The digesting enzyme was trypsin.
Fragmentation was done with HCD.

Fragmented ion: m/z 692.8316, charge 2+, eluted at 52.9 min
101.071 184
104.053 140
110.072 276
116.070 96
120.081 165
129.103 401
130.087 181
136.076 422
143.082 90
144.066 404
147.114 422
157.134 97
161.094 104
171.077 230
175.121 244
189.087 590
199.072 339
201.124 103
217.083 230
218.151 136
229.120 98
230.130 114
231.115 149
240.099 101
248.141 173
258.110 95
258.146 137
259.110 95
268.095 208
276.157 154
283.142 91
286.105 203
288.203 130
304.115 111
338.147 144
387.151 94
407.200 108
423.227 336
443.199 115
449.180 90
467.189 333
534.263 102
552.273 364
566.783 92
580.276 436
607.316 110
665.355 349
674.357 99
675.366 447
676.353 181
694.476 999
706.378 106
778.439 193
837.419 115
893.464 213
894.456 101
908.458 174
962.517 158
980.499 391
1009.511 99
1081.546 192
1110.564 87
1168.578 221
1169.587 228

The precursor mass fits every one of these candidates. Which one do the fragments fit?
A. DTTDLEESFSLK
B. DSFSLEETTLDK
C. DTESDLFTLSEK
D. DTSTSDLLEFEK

The answer is D.

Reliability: 99%
Interpreted peaks: 120.081 immonium F; 129.103 y1-H2O; 130.087 y1-NH3; 147.114 y1; 189.087 a2; 199.072 b2-H2O; 217.083 b2; 258.146 y2-H2O; 276.157 y2; 286.105 b3-H2O; 304.115 b3; 387.151 b4-H2O; 423.227 y3; 534.263 y4-H2O; 552.273 y4; 665.355 y5; 778.439 y6; 893.464 y7; 980.499 y8; 1081.546 y9; 1168.578 y10; 1169.587 y10 13C